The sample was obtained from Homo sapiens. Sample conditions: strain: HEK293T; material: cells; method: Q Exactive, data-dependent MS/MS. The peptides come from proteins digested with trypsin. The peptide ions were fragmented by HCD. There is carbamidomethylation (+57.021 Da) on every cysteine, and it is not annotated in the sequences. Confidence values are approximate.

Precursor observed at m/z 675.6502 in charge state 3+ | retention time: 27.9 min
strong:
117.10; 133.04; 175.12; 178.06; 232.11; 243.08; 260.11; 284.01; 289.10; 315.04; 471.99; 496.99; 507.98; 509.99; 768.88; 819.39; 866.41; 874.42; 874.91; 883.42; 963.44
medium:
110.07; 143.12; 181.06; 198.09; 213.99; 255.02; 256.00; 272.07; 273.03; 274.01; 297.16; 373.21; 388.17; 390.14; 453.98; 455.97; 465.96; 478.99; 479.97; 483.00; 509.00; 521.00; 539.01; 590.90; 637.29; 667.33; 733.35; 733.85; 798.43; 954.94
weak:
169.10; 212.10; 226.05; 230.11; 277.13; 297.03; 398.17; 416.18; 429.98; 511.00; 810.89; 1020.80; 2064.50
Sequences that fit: {"VCQTADTQGHEHQTTRR": "90%"}
Elemental formula: C79H129N31O30S | Monoisotopic mass: 2023.9242 Da | Precursor error: +2.2 ppm | Intensity explained: 50% | Bonds covered: 7 of 16 | Source protein: Zinc finger protein Rlf (RLF, Q13129) | Position in protein: 1493-1509
Assigned peaks:
m/z 260.11: b2
m/z 883.42: y15^2
m/z 819.39: y14^2
m/z 874.91: y15-NH3^2
m/z 232.11: a2
m/z 289.10: internal-CQ
m/z 874.42: y15-H2O^2
m/z 768.88: y13^2
m/z 175.12: y1
m/z 133.04: C(cam) immonium
m/z 963.44: y16^2
m/z 388.17: b3
m/z 733.85: y12^2+i
m/z 733.35: y12^2
m/z 390.14: internal-CQT
m/z 798.43: y6
m/z 110.07: H immonium
m/z 667.33: y11-NH3^2
m/z 230.11: internal-QT
m/z 810.89: y14-NH3^2
m/z 212.10: internal-QT-H2O